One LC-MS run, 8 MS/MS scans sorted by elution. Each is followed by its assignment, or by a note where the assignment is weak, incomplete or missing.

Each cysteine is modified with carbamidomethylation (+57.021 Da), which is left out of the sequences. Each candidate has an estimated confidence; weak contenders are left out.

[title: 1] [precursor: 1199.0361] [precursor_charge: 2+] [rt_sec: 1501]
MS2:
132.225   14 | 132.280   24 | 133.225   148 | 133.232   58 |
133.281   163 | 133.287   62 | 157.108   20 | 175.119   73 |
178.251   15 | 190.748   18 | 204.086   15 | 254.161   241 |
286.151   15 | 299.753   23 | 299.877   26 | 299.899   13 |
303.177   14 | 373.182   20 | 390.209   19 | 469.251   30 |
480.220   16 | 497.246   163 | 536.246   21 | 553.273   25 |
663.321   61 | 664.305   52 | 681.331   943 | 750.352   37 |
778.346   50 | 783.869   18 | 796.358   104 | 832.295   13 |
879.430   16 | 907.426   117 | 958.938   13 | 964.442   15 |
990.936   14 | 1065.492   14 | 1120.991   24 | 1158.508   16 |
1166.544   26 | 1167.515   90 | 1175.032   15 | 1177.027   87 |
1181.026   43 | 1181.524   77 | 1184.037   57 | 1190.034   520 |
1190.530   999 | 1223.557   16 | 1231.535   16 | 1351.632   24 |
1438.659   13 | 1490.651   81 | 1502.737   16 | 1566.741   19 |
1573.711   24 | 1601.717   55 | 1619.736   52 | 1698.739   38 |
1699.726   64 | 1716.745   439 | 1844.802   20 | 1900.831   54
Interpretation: RPGGEPSPEGTTGQSYN(deam)QYSQR
Estimated probability: 0.80
Competing matches: RPGGEPSPEGTTGQSYNQ(deam)YSQR 0.15
Labelled peaks under the best match: y1-H2O at 157.108 | y1 at 175.119 | b2 at 254.161 | y2-NH3 at 286.151 | y2 at 303.177 | y3-NH3 at 373.182 | y3 at 390.209 | a5 at 469.251 | b5-NH3 at 480.220 | b5 at 497.246 | y4-NH3 at 536.246 | y4 at 553.273 | b7-H2O at 663.321 | b7-NH3 at 664.305 | b7 at 681.331 | y6-H2O at 778.346 | y6 at 796.358 | a9 at 879.430 | b9 at 907.426 | b10 at 964.442 | b11 at 1065.492 | y21++ at 1120.991 | b12 at 1166.544 | precursor-H2O++ at 1190.034 | precursor-NH3++ at 1190.530 | b13 at 1223.557 | y10 at 1231.535 | b14 at 1351.632 | b15 at 1438.659 | y13 at 1490.651 | b16 at 1601.717 | b17-H2O at 1698.739 | b17-NH3 at 1699.726 | b17 at 1716.745 | b18 at 1844.802 | y17 at 1900.831

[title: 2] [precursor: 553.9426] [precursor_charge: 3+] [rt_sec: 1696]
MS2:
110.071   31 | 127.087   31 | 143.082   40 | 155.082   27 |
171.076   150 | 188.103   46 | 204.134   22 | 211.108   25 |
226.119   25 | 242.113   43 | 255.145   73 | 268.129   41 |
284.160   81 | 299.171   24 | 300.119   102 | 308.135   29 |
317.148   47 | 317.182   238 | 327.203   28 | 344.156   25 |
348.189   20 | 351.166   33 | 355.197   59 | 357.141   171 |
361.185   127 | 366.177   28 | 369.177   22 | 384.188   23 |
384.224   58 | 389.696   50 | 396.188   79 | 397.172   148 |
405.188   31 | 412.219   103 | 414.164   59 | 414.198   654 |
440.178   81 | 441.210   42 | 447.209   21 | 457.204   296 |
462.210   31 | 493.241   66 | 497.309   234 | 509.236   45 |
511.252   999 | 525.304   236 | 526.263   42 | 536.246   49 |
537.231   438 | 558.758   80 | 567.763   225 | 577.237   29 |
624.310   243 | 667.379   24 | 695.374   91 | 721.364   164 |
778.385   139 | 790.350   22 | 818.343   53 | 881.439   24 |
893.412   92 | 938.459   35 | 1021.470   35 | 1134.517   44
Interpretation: unassigned

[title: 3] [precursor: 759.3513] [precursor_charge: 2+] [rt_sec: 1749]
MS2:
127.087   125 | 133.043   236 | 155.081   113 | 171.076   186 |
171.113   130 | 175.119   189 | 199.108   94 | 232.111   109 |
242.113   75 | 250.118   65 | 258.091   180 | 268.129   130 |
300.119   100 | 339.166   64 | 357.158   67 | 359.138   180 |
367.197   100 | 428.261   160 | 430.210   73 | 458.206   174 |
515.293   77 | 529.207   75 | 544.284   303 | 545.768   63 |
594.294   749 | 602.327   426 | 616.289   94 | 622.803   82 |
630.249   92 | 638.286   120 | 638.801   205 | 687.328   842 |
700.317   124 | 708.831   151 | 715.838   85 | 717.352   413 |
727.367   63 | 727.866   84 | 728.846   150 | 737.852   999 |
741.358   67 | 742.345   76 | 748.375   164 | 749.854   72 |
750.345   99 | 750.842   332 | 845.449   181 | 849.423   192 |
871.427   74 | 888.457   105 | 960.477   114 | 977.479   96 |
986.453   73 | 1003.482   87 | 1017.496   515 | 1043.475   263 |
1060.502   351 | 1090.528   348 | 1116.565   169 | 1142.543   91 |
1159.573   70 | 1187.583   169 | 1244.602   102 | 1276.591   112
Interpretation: TPCVGDK(carb)DSSPGVR
Estimated probability: 0.90
Labelled peaks: C(cam) immonium at 133.043 | a2 at 171.113 | y1 at 175.119 | b2 at 199.108 | internal SPG at 242.113 | internal PCV at 357.158 | b3 at 359.138 | y4 at 428.261 | a4 at 430.210 | b4 at 458.206 | y5 at 515.293 | internal PCVGD at 529.207 | y6 at 602.327 | b6 at 630.249 | y13++ at 708.831 | y7 at 717.352 | precursor-H2O++ at 750.345 | precursor-NH3++ at 750.842 | y8-NH3 at 871.427 | y8 at 888.457 | y9-NH3 at 986.453 | y9 at 1003.482 | y10-NH3 at 1043.475 | y10 at 1060.502 | y11-NH3 at 1142.543 | y11 at 1159.573

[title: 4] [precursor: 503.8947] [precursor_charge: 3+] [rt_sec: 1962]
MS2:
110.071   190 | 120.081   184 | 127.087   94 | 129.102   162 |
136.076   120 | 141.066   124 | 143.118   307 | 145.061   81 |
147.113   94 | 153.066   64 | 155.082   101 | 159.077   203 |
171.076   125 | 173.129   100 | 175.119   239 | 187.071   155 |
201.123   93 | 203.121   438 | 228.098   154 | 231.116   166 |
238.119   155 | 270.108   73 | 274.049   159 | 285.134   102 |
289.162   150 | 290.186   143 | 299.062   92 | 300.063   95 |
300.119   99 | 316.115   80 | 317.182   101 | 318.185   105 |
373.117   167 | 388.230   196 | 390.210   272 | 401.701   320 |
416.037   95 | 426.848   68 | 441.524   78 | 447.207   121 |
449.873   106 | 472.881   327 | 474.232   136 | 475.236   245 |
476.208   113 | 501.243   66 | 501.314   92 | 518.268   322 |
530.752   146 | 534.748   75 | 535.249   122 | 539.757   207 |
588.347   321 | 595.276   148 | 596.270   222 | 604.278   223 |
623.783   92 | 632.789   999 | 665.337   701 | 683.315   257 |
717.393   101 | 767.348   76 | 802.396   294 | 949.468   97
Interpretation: GSTGEEFHFQTGGR
Estimated probability: 0.99
Labelled peaks: H immonium at 110.071 | F immonium at 120.081 | internal TG-H2O at 141.066 | b2 at 145.061 | internal TG at 159.077 | y1 at 175.119 | internal GE at 187.071 | b3-H2O at 228.098 | internal FH at 285.134 | y3 at 289.162 | internal GEE at 316.115 | y4 at 390.210 | y7++ at 401.701 | y8++ at 475.236 | y5-NH3 at 501.243 | y5 at 518.268 | y9-H2O++ at 530.752 | y9++ at 539.757 | y10-H2O++ at 595.276 | y10++ at 604.278 | y11-H2O++ at 623.783 | y11++ at 632.789 | y6 at 665.337 | y12++ at 683.315 | y7 at 802.396 | y8 at 949.468

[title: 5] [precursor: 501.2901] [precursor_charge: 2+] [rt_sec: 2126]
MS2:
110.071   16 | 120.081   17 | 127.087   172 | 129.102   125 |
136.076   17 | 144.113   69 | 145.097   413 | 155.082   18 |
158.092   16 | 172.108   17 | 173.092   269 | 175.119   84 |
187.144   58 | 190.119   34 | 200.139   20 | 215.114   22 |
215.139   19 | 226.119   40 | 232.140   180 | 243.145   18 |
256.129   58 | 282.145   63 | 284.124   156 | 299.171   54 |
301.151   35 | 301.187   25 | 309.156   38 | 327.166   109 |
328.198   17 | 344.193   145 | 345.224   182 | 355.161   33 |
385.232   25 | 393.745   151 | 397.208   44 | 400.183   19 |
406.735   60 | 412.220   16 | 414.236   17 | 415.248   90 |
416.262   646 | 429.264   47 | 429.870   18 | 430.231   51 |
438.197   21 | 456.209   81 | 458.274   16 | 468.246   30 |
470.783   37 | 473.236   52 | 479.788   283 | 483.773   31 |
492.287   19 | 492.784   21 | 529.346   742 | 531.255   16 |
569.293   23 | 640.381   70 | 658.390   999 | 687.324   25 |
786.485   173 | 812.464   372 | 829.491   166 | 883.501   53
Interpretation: TAK(carb)EIALGR
Estimated probability: 0.90
Labelled peaks: a2 at 145.097 | b2-H2O at 155.082 | y1-NH3 at 158.092 | b2 at 173.092 | y1 at 175.119 | y2-NH3 at 215.114 | y2 at 232.140 | internal AK(carb) at 243.145 | internal K(carb)E at 301.151 | b3-NH3 at 327.166 | y3-NH3 at 328.198 | b3 at 344.193 | y3 at 345.224 | y7-NH3++ at 406.735 | b8++ at 414.236 | y7++ at 415.248 | y4 at 416.262 | b4-NH3 at 456.209 | b4 at 473.236 | precursor-H2O++ at 492.287 | precursor-H2O++ 13C at 492.784 | y5 at 529.346 | b5-NH3 at 569.293 | y6-H2O at 640.381 | y6 at 658.390 | y7-NH3 at 812.464 | y7 at 829.491 | y8-NH3 at 883.501

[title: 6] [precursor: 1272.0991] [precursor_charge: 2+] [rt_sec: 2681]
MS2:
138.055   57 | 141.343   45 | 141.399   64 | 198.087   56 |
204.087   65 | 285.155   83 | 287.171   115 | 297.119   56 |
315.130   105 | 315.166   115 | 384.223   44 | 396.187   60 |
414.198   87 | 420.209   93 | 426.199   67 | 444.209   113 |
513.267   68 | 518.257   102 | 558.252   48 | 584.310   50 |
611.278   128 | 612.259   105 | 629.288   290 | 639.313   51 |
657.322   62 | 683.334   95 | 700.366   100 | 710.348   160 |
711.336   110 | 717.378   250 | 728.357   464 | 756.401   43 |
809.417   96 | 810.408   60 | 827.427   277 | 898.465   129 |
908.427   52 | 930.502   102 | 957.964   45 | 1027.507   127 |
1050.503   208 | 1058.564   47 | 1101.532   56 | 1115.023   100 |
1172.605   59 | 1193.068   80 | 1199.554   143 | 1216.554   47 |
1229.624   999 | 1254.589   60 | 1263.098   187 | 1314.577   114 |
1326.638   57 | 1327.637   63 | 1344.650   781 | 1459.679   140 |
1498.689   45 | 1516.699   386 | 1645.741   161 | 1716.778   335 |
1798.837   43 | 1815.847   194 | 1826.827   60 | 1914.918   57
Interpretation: ASGVEGQVVAEGN(deam)DGGGGAGRPSLGSEK
Estimated probability: 0.99
Labelled peaks: b3-H2O at 198.087 | internal GQV at 285.155 | a4 at 287.171 | internal EGQ-H2O at 297.119 | internal EGQ at 315.130 | b4 at 315.166 | internal GQVV at 384.223 | internal VEGQ at 414.198 | y4 at 420.209 | b5-H2O at 426.199 | b5 at 444.209 | b7-H2O at 611.278 | b7-NH3 at 612.259 | b7 at 629.288 | a8 at 700.366 | b8-H2O at 710.348 | b8-NH3 at 711.336 | y7 at 717.378 | b8 at 728.357 | b9-H2O at 809.417 | b9 at 827.427 | b10 at 898.465 | y20++ at 908.427 | y9 at 930.502 | y21++ at 957.964 | b11 at 1027.507 | y23++ at 1050.503 | y11 at 1058.564 | y24++ at 1115.023 | y13 at 1172.605 | y26++ at 1193.068 | b13 at 1199.554 | y14 at 1229.624 | precursor-H2O++ at 1263.098 | b14 at 1314.577 | y15-H2O at 1326.638 | y15-H2O 13C at 1327.637 | y15 at 1344.650 | y16 at 1459.679 | y17-H2O at 1498.689 | y17 at 1516.699 | y18 at 1645.741 | y19 at 1716.778 | a21 at 1798.837 | y20 at 1815.847 | b21 at 1826.827 | y21 at 1914.918

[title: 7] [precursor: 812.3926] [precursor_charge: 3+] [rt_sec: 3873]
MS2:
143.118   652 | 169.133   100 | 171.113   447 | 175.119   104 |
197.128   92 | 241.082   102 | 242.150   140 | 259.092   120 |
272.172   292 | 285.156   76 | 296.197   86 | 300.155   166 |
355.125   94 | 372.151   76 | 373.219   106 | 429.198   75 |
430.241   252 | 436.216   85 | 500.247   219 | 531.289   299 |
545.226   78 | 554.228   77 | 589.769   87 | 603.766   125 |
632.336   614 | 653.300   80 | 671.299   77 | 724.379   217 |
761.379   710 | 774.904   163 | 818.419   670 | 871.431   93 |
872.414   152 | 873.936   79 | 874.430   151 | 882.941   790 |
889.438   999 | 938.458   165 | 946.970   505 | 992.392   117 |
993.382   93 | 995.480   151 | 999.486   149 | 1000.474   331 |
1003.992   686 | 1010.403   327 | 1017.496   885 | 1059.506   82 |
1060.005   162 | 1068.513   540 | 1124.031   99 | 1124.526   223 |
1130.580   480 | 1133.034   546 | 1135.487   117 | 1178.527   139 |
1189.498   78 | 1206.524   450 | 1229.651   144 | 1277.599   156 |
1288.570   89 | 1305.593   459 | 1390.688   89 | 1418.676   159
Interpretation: DLEALM(ox)FDRSFVGKQ(deam)FSANDK
Estimated probability: 0.20
Competing matches: DLEALM(ox)FDRSFVGKQFSAN(deam)DK 0.10; NLPNGDFRYTTTM(ox)GVNTYKAR 0.05
Labelled peaks under the best match: b4 at 429.198 | y15++ at 873.936 | y15++ 13C at 874.430 | y8 at 938.458 | y9 at 995.480 | y17++ at 1003.992

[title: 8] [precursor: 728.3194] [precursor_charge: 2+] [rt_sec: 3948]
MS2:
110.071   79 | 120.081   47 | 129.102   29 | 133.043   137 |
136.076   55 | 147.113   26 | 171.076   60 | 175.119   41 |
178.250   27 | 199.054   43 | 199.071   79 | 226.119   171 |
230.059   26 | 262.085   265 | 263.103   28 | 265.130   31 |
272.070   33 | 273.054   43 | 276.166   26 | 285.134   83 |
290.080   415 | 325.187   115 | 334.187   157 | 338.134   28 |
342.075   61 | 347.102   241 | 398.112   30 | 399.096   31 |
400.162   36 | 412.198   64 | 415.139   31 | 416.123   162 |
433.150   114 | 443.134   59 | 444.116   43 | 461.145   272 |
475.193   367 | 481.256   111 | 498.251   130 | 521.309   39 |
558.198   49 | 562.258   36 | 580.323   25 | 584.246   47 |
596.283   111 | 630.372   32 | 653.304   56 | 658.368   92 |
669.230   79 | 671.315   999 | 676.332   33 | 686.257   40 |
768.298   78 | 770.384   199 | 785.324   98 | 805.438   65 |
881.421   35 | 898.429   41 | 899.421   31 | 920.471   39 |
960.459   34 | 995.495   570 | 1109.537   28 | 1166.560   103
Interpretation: CEGNPQVPVHFDG
Estimated probability: 0.99
Labelled peaks: H immonium at 110.071 | F immonium at 120.081 | a1 at 133.043 | internal PQ at 226.119 | a2 at 262.085 | internal FD at 263.103 | b2-H2O at 272.070 | internal HF at 285.134 | b2 at 290.080 | internal PQV at 325.187 | internal PVH at 334.187 | y3 at 338.134 | b3 at 347.102 | internal HFD at 400.162 | a4 at 433.150 | b4-H2O at 443.134 | b4-NH3 at 444.116 | b4 at 461.145 | y4 at 475.193 | internal PVHF at 481.256 | y9++ at 498.251 | internal PQVPV at 521.309 | b5 at 558.198 | internal PVHFD at 596.283 | y6-H2O at 653.304 | internal PQVPVH at 658.368 | b6-NH3 at 669.230 | y6 at 671.315 | b6 at 686.257 | b7-NH3 at 768.298 | y7 at 770.384 | b7 at 785.324 | y8-NH3 at 881.421 | y9 at 995.495 | y10 at 1109.537 | y11 at 1166.560

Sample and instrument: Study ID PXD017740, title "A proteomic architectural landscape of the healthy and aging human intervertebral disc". Sample from Homo sapiens. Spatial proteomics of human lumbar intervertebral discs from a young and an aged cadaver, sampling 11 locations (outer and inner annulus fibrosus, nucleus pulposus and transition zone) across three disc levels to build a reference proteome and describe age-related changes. Experimental condition: material: intervertebral disc; extract: 4M guanidine hydrochloride extract, tryptic peptides; fraction: high pH reversed-phase fraction 2. Peptides were generated by digestion with trypsin. Acquired on Orbitrap Fusion Lumos with HCD.